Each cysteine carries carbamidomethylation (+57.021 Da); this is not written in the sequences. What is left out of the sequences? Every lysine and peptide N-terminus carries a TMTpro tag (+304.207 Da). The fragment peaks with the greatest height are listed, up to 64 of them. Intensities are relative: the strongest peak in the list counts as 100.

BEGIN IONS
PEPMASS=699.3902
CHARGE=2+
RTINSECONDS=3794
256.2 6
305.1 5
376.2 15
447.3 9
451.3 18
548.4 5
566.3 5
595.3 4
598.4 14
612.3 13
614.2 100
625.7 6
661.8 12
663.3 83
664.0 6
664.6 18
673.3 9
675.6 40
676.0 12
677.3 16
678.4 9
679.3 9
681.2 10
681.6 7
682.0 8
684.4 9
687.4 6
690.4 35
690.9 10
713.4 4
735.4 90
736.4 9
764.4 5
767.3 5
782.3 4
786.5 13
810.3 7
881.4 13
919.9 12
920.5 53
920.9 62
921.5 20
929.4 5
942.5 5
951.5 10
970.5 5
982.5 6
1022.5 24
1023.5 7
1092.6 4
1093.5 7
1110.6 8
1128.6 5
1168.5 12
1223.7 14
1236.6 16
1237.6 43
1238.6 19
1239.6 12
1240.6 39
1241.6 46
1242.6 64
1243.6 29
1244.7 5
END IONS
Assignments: 735.4 = y6+, 951.5 = y8+, 1022.5 = y9+, 376.2 = b1+, 447.3 = b2+, 548.4 = b3+, 663.3 = b4+, 810.3 = b5+, 881.4 = b6+, 982.5 = b7+, 1110.6 = b8+, 1223.7 = b9+, 1092.6 = b8-H2O+, 1093.5 = b8-NH3+, 690.4 = precursor-H2O++, 736.4 = y6+ isotope, 1023.5 = y9+ isotope
Best match: AATDFATQLR
Confidence: 99%
Not ruled out: nothing close
Mods: only the fixed ones; Elemental formula: C55[13C]7H101N15[15N]2O19; Monoisotopic mass: 1396.7635 Da; Intensity explained: 29%; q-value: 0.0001; Source protein: DNA double-strand break repair Rad50 ATPase (KY5_6483, A0A291QIF9); Observed mass: 1396.766 Da; Stretches of unproven order: none

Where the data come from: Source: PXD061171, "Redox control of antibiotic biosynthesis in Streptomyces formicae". Taxonomy: Streptomyces formicae. The sample: material: whole-cell biomass; medium: SFM agar; time: 5 days growth. The protein sample was treated with trypsin for digestion. Setup: Orbitrap Eclipse, CID. Expect fragment mass errors of up to 0.5 m/z.